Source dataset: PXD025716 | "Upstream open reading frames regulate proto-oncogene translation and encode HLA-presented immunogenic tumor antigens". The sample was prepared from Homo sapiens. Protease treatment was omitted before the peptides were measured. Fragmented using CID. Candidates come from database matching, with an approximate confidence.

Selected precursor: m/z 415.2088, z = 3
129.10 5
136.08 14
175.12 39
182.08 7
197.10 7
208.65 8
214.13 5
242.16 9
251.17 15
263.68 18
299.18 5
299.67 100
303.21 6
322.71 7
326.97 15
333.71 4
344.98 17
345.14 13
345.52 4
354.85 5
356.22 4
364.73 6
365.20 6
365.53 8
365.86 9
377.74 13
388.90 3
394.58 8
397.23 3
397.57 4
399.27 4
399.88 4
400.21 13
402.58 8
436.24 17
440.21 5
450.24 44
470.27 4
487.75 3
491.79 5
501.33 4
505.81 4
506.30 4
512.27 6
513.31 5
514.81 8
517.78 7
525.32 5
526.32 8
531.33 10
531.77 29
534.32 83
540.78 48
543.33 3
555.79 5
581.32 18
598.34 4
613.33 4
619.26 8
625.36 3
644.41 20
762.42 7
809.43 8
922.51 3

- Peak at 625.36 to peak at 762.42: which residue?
  The spacing comes out at 137.06. That corresponds to histidine (H), residue mass 137.06.

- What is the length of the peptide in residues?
  Residues: 9.

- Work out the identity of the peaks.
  {"imm Y": 136.08, "y1": 182.08, "y2": 345.14, "b3": 365.20, "y6(2+)": 440.21, "b7(2+)": 450.24, "b4": 512.27, "b8(2+)": 531.77, "y4": 619.26, "b5": 625.36, "b6": 762.42}

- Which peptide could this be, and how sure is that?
  ARHFLHHYY
Certainty: 99%
Not ruled out: none

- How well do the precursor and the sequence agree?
  From the calculated m/z, 415.2088, an error of -0.1 ppm follows.

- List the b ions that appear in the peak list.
  b3, b4, b5, b6, b7 and b8.

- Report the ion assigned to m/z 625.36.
  Ion: b5. m/z: 625.36. Corresponds to the first 5 residues (ARHFL), charge 1+.

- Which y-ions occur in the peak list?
  y1, y2, y4 and y6.